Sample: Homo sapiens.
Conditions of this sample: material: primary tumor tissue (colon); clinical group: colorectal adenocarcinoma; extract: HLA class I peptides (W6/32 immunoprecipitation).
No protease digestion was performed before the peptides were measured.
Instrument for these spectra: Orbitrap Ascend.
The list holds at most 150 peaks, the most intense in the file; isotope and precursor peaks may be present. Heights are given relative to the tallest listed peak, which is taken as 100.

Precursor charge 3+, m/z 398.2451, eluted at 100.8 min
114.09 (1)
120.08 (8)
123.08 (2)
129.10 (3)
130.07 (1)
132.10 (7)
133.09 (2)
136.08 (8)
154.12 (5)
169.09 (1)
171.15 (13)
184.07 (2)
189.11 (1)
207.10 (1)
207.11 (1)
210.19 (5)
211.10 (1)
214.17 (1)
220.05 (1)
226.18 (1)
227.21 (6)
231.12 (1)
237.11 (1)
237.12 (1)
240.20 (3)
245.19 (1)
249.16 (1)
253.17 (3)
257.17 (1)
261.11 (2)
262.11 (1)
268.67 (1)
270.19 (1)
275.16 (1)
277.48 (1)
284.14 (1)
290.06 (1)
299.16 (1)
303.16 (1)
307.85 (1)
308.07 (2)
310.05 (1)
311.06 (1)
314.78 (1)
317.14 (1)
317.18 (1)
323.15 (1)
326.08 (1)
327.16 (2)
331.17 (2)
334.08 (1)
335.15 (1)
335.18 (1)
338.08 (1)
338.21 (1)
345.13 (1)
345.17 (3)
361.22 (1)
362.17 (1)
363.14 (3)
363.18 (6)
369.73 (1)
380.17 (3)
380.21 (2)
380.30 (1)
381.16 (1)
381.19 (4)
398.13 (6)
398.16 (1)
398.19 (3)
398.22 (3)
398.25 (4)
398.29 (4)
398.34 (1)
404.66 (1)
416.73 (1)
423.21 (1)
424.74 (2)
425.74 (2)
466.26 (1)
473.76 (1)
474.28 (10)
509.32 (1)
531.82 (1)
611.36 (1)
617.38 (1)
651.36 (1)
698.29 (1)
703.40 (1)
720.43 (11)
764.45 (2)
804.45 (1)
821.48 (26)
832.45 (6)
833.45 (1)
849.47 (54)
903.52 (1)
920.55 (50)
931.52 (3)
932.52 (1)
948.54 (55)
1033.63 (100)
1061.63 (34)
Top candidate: LRFFREVLL [firm]
Monoisotopic mass: 1191.7128 Da
Error: +0.6 ppm
Share of listed intensity explained: 69%
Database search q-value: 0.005
Protein: Protein kinase C and casein kinase substrate in neurons protein 2 (PACSIN2, Q9UNF0)
Protein positions: 241-249
Species: Homo sapiens
Observed mass: 1191.713 Da
Marked peaks: 114.09 y1-H2O; 120.08 immonium F; 132.10 y1; 245.19 y2; 253.17 b2-NH3; 270.19 b2; 416.73 b6-NH3^2+; 466.26 b7-NH3^2+; 703.40 b5-NH3; 720.43 b5; 821.48 a6; 832.45 b6-NH3; 833.45 b6-NH3 iso1; 849.47 b6; 920.55 a7; 931.52 b7-NH3; 932.52 b7-NH3 iso1; 948.54 b7; 1033.63 a8; 1061.63 b8